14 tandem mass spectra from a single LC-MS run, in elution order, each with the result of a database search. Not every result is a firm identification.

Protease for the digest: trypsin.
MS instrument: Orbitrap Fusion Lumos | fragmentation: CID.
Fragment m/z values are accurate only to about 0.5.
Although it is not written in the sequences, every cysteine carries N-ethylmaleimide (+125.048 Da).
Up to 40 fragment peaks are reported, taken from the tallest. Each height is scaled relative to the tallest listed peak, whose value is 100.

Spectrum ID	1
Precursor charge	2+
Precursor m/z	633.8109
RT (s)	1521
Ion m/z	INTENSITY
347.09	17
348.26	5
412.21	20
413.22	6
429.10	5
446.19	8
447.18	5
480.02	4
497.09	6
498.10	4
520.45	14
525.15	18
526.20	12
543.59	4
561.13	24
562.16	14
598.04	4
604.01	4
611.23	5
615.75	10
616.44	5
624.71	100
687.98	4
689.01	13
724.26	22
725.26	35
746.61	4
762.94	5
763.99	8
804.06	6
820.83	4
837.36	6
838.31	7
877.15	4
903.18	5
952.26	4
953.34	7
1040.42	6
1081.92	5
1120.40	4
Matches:
- QGQDLYDVTAR with an M+1 precursor | 0.99
Formula: C53H84N16O20
Theoretical neutral mass: 1264.6048 Da
Precursor neutral mass: 1265.607 Da (M+1 peak)
Order not shown by the fragments: Q1-D4, T9-R11
Identified fragments: {"p-H2O++": 624.71, "y5": 561.13, "y6": 724.26, "b4-NH3": 412.21, "b5-NH3": 525.15, "y3": 347.09, "y4": 446.19, "b4-NH3 isotope": 413.22, "y7": 837.36, "b4": 429.10, "y10-NH3": 1120.40}

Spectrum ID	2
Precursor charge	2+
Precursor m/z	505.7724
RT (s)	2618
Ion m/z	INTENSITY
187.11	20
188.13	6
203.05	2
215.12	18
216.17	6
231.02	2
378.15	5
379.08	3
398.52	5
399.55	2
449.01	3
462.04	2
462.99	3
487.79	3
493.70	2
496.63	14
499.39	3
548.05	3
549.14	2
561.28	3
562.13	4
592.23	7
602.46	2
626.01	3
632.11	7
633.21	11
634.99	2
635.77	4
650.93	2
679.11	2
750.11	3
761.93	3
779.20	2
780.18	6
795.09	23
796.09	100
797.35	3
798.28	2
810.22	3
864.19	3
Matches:
- TLYAVWEK with an M+1 precursor | 0.95
Formula: C49H72N10O13
Theoretical neutral mass: 1008.5280 Da
Precursor neutral mass: 1009.530 Da (M+1 peak)
Order not shown by the fragments: T1-L2, W6-K8
Identified fragments: {"y6": 795.09, "a2": 187.11, "b2": 215.12, "y5": 632.11, "b3": 378.15, "b4": 449.01, "b5": 548.05, "y4": 561.28, "y3": 462.04}

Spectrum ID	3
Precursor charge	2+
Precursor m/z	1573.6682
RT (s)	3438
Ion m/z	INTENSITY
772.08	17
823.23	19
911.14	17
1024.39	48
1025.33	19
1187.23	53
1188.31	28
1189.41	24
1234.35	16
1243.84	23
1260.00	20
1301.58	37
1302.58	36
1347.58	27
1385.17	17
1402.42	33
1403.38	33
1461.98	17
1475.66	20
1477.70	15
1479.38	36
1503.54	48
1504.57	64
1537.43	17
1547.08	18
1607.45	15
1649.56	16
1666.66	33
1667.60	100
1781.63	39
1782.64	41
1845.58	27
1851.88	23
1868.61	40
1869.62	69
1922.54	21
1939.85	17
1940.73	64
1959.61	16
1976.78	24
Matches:
- GTGYTYFQSNSASDYTTNYNSAEQQGYK with an M+1 precursor | 0.90
Formula: C136H189N35O52
Theoretical neutral mass: 3144.3221 Da
Precursor neutral mass: 3145.322 Da (M+1 peak)
Order not shown by the fragments: G1-S11, N20-S21, A22-K28
Identified fragments: {"b18-H2O": 1940.73, "y10": 1187.23, "y9": 1024.39, "y13": 1503.54, "y15 isotope": 1782.64, "y16": 1868.61, "y15": 1781.63, "y11": 1301.58, "b14": 1479.38, "y11 isotope": 1302.58, "y14": 1666.66, "y12 isotope": 1403.38, "y12": 1402.42, "b13-NH3": 1347.58, "y17-NH3": 1922.54, "y9 isotope": 1025.33, "y7": 823.23, "y17": 1939.85, "b7-H2O": 772.08, "y14-NH3": 1649.56}

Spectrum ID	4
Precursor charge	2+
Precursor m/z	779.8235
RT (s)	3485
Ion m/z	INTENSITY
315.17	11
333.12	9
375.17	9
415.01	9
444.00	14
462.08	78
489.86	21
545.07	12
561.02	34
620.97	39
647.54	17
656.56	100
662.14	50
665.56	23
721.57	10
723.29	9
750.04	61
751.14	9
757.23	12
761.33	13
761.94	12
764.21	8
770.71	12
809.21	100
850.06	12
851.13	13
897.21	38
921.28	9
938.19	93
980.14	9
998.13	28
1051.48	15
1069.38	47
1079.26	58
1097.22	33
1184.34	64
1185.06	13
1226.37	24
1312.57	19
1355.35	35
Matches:
- DMQDMEFTVQ(deam)EGK | 0.99
Formula: C64H99N15O26S2
Theoretical neutral mass: 1557.6327 Da
Precursor neutral mass: 1557.632 Da
Order not shown by the fragments: D1-M2, G12-K13
Identified fragments: {"y11++": 656.56, "y7": 809.21, "y8": 938.19, "y4": 462.08, "y10": 1184.34, "b6": 750.04, "b9-H2O": 1079.26, "y6": 662.14, "y9": 1069.38, "b5": 620.97, "b7": 897.21, "b11": 1355.35, "y5": 561.02, "b9": 1097.22, "b8": 998.13, "b10": 1226.37, "b4": 489.86, "y11": 1312.57, "y4-H2O": 444.00, "p-H2O++": 770.71, "y3": 333.12, "b8-H2O": 980.14, "b6 isotope": 751.14, "y8-NH3": 921.28}

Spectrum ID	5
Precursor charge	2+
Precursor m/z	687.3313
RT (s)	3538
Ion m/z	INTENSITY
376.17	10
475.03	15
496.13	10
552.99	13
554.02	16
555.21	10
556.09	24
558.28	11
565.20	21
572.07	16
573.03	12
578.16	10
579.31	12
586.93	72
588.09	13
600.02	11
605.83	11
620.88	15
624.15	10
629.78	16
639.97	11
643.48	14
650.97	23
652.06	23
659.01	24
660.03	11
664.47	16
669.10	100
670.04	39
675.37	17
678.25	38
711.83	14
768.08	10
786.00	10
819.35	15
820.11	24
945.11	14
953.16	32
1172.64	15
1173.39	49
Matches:
- SIGYGNDLGYWK with an M+1 precursor | 0.60
Precursor neutral mass: 1372.648 Da (M+1 peak)
Identified fragments: {"y10++": 586.93, "p-H2O++": 678.25, "y10": 1172.64, "y11++": 643.48, "y9++": 558.28, "y3": 496.13}

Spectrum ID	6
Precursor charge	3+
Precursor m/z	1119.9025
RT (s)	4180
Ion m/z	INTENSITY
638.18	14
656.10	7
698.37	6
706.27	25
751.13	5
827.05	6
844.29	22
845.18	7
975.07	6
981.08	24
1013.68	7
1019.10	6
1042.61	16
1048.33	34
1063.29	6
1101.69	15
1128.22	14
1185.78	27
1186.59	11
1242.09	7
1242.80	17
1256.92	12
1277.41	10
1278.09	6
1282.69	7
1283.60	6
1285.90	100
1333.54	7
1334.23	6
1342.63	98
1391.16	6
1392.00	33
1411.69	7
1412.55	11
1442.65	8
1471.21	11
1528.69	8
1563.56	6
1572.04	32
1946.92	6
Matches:
- TLSDGTVISLDQTTGEVIDRKPADNVANNNAK with an M+1 precursor | 0.90
Formula: C139H234N42O54
Theoretical neutral mass: 3355.6856 Da
Precursor neutral mass: 3356.686 Da (M+1 peak)
Order not shown by the fragments: T1-L2, Q12-D19, R20-D24, N25-K32
Identified fragments: {"y24++": 1285.90, "y25++": 1342.63, "y30+++": 1048.33, "y26++": 1392.00, "y30++": 1572.04, "y22++": 1185.78, "y13++": 706.27, "y28+++": 981.08, "y8": 844.29, "y21++": 1128.22, "b24++": 1256.92, "y28++": 1471.21, "y27++": 1442.65, "y29++": 1528.69, "y23++": 1242.09, "y13": 1411.69, "y8 isotope": 845.18}

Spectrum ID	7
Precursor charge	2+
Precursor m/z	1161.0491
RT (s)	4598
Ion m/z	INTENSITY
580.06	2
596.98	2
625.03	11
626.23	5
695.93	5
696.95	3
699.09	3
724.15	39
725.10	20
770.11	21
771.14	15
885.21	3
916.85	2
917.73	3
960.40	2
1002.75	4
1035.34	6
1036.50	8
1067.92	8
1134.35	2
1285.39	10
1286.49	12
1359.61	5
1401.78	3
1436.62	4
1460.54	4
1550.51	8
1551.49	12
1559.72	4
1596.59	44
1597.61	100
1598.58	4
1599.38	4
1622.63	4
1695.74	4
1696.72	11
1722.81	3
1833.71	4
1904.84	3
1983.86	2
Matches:
- GEMVAHVPVDSLAEDAPTYYR with an M+1 precursor | 0.90
Formula: C102H154N26O34S
Theoretical neutral mass: 2319.0841 Da
Precursor neutral mass: 2320.084 Da (M+1 peak)
Order not shown by the fragments: G1-E2, M3-A5, P8-D10, S11-E14, P17-R21
Identified fragments: {"y14": 1596.59, "b7": 724.15, "y6": 770.11, "b7 isotope": 725.10, "b6": 625.03, "y11": 1285.39, "y19++": 1067.92, "b15": 1550.51, "b10": 1035.34, "y15": 1695.74, "y5": 699.09, "y7": 885.21, "y16++": 916.85, "a6": 596.98}

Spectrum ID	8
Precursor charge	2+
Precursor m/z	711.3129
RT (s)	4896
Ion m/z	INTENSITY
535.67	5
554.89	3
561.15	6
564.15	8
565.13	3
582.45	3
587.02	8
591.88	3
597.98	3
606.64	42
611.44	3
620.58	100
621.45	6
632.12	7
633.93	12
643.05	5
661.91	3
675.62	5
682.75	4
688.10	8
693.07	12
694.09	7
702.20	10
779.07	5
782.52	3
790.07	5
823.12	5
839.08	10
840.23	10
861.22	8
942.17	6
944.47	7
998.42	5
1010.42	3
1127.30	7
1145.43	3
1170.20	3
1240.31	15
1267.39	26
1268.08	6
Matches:
- GPPCYFAHELY | 0.99
Formula: C68H88N14O18S
Theoretical neutral mass: 1420.6122 Da
Protein's organism: Mus musculus
Precursor neutral mass: 1420.611 Da
Order not shown by the fragments: none
Identified fragments: {"b10++": 620.58, "y9": 1267.39, "b10": 1240.31, "y9++": 633.93, "p-H2O++": 702.20, "b9++": 564.15, "b7": 861.22, "b9": 1127.30, "y5": 632.12, "y4": 561.15, "y7": 942.17, "b6": 790.07, "b8": 998.42, "y6": 779.07, "b5": 643.05, "y10++": 682.75, "y8": 1170.20}

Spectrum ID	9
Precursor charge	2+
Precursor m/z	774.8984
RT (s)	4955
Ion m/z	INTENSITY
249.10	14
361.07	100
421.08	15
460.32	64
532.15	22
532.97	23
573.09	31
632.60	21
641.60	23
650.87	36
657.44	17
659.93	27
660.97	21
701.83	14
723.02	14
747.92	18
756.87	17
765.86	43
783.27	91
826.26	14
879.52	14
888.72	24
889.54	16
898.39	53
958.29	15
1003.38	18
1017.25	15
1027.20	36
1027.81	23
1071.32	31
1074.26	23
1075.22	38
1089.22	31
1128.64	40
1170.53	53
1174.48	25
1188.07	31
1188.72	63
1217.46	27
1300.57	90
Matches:
- GFAVVADEVQ(deam)SLANK | 0.55
Precursor neutral mass: 1547.782 Da
Identified fragments: {"p-H2O++": 765.86, "y10": 1075.22, "b12": 1217.46, "y11": 1174.48, "y5": 532.15, "b10": 1017.25}

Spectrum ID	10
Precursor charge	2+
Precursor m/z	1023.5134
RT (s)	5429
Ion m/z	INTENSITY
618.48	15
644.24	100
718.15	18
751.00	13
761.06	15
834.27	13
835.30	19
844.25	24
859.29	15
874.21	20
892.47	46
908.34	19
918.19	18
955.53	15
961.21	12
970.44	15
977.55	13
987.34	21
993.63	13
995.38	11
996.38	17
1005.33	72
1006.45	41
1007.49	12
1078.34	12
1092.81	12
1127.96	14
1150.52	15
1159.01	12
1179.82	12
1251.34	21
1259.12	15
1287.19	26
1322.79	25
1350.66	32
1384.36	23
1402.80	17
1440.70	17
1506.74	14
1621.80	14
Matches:
- NFYN(deam)GVGNTAYSIPVSTLK | 0.85
- N(deam)FYNGVGNTAYSIPVSTLK | 0.10
The doubt is over which residue is modified.
Formula: C93H140N22O30
Theoretical neutral mass: 2045.0106 Da
Precursor neutral mass: 2045.012 Da
Order not shown by the fragments: N1-Y3, G5-V6, G7-T9, A10-Y11, S12-I13, P14-K19
Identified fragments for the first candidate: {"y6": 644.24, "y13": 1350.66, "y8": 844.25, "y16": 1621.80, "y15": 1506.74, "y10": 1078.34}

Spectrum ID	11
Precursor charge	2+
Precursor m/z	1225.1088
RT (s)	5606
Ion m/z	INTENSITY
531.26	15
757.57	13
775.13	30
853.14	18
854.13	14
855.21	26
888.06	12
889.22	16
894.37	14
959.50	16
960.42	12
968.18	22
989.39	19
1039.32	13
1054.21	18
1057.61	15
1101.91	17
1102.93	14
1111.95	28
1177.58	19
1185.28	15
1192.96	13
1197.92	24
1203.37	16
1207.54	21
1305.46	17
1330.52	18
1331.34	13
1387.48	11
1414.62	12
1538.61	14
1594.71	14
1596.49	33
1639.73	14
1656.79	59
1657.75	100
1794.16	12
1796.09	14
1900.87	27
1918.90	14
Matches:
- YGLNTGGEPTQGAGSVAMLITADPK with an M+1 precursor | 0.90
Formula: C105H170N28O37S
Theoretical neutral mass: 2447.2002 Da
Precursor neutral mass: 2448.203 Da (M+1 peak)
Order not shown by the fragments: Y1-E8, T10-Q11, G12-V16, A17-M18, T21-K25
Identified fragments: {"y17": 1656.79, "b8-NH3": 775.13, "b20-NH3": 1900.87, "y14": 1330.52, "y9": 959.50, "b9": 889.22, "y5": 531.26, "y17-NH3": 1639.73, "y14 isotope": 1331.34, "y7": 757.57, "y9 isotope": 960.42}

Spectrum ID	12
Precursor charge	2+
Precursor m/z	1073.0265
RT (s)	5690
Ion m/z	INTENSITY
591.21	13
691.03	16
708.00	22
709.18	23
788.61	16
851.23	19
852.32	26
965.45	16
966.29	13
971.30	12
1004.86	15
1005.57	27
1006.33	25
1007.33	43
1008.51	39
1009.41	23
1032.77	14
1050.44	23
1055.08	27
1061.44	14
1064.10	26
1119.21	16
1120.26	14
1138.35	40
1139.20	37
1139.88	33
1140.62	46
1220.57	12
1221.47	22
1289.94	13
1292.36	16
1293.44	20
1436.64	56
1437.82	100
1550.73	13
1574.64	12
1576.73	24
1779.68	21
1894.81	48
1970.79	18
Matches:
- HLDNNNPTVMGVMEFGIVR with an M+2 precursor | 0.85
Formula: C92H147N27O28S2
Theoretical neutral mass: 2142.0350 Da
Precursor neutral mass: 2144.038 Da (M+2 peak)
Order not shown by the fragments: H1-N6, P7-V9, G11-V12, M13-E14, F15-R19
Identified fragments: {"y9": 1007.33, "y10": 1138.35, "y10 isotope": 1139.20, "y13-H2O++": 709.18, "b6": 708.00, "y7": 851.23, "b12": 1292.36, "b6-NH3": 691.03, "b10-NH3": 1119.21, "y5": 591.21}

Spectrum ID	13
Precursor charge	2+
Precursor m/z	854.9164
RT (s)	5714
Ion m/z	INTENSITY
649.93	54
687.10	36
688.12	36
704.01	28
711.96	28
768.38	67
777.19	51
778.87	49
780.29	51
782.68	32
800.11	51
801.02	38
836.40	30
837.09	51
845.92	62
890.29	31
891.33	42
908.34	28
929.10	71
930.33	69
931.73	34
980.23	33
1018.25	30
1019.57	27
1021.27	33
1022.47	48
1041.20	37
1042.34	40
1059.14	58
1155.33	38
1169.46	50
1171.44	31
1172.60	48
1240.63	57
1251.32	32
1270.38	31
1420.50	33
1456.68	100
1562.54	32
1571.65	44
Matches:
- HDTDAFIQ(deam)LIDEYK | 0.50
- HDTDAFIQLIDEYK with an M+1 precursor | 0.10
The extra dalton could be deamidation or an isotope peak.
Precursor neutral mass: 1707.818 Da
Identified fragments for the first candidate: {"y12": 1456.68, "b8": 929.10, "p-H2O++": 845.92, "y10": 1240.63, "b7": 800.11, "y6": 780.29, "y9": 1169.46, "y8": 1022.47, "y13": 1571.65, "b9": 1042.34, "b10": 1155.33, "b6": 687.10, "b13": 1562.54, "b11": 1270.38}

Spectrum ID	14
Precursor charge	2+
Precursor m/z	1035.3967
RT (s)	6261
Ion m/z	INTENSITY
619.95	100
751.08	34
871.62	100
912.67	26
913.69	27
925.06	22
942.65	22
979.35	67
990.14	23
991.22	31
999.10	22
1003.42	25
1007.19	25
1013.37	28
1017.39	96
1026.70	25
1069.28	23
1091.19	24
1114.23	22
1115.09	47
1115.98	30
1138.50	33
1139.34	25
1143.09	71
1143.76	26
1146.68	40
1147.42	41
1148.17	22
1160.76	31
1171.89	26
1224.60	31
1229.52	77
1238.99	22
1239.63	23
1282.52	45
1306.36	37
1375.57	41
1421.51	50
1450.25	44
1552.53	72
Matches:
- MDN(deam)GVMDCVCMPGYQR | 0.85
Formula: C84H128N22O29S5
Theoretical neutral mass: 2068.7821 Da
Protein's organism: Mus musculus
Precursor neutral mass: 2068.779 Da
Order not shown by the fragments: M1-D2, N3-V5, C8-V9, P12-R16
Identified fragments: {"y5": 619.95, "y11": 1552.53, "y7": 979.35, "y10": 1421.51, "b11": 1450.25, "y9": 1306.36, "y6": 751.08, "y14++": 912.67, "b9": 1091.19}